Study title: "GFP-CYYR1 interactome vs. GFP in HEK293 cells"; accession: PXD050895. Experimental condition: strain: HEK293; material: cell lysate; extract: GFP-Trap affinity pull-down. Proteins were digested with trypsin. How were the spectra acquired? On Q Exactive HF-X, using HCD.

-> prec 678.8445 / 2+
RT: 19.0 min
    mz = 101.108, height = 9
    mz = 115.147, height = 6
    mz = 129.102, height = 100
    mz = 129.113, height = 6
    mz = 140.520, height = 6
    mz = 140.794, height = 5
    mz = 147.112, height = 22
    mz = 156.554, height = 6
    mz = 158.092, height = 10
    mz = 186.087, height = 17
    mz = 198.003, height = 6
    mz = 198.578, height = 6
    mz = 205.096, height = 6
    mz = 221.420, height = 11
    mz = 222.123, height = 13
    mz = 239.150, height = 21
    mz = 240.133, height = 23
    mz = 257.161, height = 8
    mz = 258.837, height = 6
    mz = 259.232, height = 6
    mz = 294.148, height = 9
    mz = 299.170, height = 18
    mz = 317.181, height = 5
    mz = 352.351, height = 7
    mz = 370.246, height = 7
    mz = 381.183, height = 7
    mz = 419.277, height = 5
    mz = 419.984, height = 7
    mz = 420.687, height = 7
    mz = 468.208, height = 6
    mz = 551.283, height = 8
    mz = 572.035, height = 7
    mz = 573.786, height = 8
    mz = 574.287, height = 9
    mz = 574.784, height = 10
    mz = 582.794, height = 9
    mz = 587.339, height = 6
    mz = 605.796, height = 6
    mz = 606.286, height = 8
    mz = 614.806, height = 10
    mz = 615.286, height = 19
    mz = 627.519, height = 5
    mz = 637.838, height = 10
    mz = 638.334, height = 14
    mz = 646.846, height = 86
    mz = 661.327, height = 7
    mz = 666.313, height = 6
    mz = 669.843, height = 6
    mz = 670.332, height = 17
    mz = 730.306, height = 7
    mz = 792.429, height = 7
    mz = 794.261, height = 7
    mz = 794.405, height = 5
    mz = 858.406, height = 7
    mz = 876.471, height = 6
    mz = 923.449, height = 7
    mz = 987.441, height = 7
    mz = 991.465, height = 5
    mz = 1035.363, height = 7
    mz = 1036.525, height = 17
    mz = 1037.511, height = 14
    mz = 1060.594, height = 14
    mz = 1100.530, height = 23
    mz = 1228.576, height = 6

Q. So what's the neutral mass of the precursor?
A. The calculation (m/z − 1.00728) × 2 returns 1355.674 Da.

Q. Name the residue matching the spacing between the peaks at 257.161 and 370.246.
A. Delta = 113.085; match: leucine or isoleucine (L/I) (residue mass 113.084).

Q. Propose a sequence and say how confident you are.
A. KQLEKDFSSM[Oxidation]K
Certainty: 0.99

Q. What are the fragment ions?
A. 129.102 (y1-H2O+), 646.846 (parent-CH4SO++), 1100.530 (y9+), 240.133 (b2-NH3+), 147.112 (y1+), 239.150 (b2-H2O+), 615.286 (y5+), 670.332 (parent-NH3++), 1036.525 (y9-CH4SO+), 614.806 (y10++), 101.108 (a1+), 294.148 (y2+), 606.286 (y10-NH3++), 551.283 (y5-CH4SO+), 257.161 (b2+), 987.441 (y8+), 858.406 (y7+), 370.246 (b3+), 381.183 (y3+), 730.306 (y6+), 923.449 (y8-CH4SO+), 605.796 (b10++), 1228.576 (y10+), 666.313 (y6-CH4SO+), 468.208 (y4+), 669.843 (parent-H2O++), 317.181 (y3-CH4SO+), 794.405 (y7-CH4SO+)

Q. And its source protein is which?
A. Large ribosomal subunit protein uL3 (RPL3, P39023), residues 144 to 154.